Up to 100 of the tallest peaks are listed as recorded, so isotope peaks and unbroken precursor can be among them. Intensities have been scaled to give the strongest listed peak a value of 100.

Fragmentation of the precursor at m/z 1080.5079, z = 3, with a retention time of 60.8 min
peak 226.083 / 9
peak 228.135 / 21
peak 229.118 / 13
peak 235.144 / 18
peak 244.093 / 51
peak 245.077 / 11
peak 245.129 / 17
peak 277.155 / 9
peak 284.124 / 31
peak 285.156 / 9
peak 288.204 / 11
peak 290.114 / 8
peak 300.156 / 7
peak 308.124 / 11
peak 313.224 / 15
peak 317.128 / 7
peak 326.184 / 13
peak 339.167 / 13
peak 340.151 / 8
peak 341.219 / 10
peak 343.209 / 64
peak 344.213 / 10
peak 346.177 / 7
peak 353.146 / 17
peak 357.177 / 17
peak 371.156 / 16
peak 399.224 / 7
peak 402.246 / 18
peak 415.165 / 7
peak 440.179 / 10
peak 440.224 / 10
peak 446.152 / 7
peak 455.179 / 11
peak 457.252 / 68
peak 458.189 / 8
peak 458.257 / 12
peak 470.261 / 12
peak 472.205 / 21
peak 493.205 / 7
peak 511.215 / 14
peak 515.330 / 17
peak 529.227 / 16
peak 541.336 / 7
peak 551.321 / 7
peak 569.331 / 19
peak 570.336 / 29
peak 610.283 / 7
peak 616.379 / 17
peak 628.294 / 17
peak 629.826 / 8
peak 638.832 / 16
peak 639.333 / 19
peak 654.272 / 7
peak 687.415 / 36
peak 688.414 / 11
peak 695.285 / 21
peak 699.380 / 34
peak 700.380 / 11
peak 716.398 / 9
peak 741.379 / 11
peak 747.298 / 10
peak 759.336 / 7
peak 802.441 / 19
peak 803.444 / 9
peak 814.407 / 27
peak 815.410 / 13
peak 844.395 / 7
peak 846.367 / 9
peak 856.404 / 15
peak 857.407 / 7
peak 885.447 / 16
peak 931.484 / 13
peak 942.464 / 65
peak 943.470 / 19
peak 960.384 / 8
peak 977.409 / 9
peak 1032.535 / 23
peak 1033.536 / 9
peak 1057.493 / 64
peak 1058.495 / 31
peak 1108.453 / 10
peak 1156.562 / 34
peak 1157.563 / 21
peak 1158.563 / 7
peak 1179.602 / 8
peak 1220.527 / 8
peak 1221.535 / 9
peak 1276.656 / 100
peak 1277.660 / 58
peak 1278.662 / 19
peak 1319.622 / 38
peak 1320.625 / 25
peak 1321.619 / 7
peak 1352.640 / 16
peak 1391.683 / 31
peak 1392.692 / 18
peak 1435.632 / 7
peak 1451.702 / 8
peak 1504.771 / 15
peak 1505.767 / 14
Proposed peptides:
  GINESDMVMMPDASSAVLDPFTEDATLNIR (prob. 98%)
Modified residues: none | Elemental formula: C136H219N35O50S3 | Share of listed intensity explained: 38% | Bonds covered: 17 of 29 | Measured neutral mass: 3238.502 Da
Fragment matches: y2 (288.20), y3 (402.25), y4 (515.33), y5 (616.38), y6 (687.42), y7 (802.44), y8 (931.48), y9 (1032.54), y10 (1179.60), y11 (1276.66), y11++ (638.83), y12 (1391.68), y13 (1504.77), b3 (285.16), b7 (747.30), b8 (846.37), b9 (977.41), b10 (1108.45), y11-H2O++ (629.83), b9-NH3 (960.38), PDA internal (284.12), INE-H2O internal (339.17), LNI internal (341.22), PFT internal (346.18), INE internal (357.18), PDAS internal (371.16), AVLD internal (399.22), MPDA internal (415.17), NESD internal (446.15), PDASS internal (458.19), PDASSA internal (529.23), y11++ isotope (639.33), y6 isotope (688.41), y7 isotope (803.44), y9 isotope (1033.54), y11 isotope (1277.66), y11 2nd isotope (1278.66), y12 isotope (1392.69), y13 isotope (1505.77)

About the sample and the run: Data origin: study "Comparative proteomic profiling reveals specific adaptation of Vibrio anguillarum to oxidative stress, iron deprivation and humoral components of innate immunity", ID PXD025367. Sampled organism(s): Vibrio anguillarum. The study examines how the fish pathogen Vibrio anguillarum adapts its proteome to conditions mimicking vibriosis: growth phase, oxidative stress, iron limitation and exposure to salmon serum (complement). Cell pellets and secretomes were profiled by label-free proteomics. Protease for the digest: trypsin. Data were collected with HCD fragmentation on Q Exactive.